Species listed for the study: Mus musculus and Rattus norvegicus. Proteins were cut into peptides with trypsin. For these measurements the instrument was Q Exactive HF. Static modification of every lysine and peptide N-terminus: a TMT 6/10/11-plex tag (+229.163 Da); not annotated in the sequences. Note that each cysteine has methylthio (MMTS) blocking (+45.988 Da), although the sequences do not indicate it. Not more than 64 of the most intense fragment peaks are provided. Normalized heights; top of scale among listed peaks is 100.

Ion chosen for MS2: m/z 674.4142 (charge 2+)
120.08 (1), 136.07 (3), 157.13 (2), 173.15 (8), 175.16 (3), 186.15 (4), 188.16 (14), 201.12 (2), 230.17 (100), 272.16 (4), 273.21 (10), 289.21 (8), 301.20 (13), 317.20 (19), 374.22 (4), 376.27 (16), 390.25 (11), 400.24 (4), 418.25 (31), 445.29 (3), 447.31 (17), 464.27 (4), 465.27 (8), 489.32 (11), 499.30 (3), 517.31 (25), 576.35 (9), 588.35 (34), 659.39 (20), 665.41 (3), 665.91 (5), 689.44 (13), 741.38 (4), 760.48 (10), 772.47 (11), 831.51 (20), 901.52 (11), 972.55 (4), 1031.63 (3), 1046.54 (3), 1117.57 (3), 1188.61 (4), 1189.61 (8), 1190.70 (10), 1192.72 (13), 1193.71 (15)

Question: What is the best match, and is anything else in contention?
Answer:
  STVAALEAK, 99%

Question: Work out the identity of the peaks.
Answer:
* 230.17 = intact tag
* 588.35 = b4
* 418.25 = b2
* 517.31 = b3
* 831.51 = y6
* 659.39 = b5
* 317.20 = b1
* 447.31 = y2
* 376.27 = y1
* 689.44 = y4
* 390.25 = a2
* 489.32 = a3
* 901.52 = b7
* 772.47 = b6
* 760.48 = y5
* 576.35 = y3
* 289.21 = a1
* 665.91 = p-H2O²⁺+i
* 972.55 = b8
* 400.24 = b2-H2O
* 272.16 = int TVA
* 499.30 = b3-H2O
* 665.41 = p-H2O²⁺
* 1031.63 = y8
* 201.12 = int TV

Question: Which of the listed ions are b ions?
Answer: b1, b2, b3, b4, b5, b6, b7 and b8.

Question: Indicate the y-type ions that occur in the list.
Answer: y1, y2, y3, y4, y5, y6 and y8.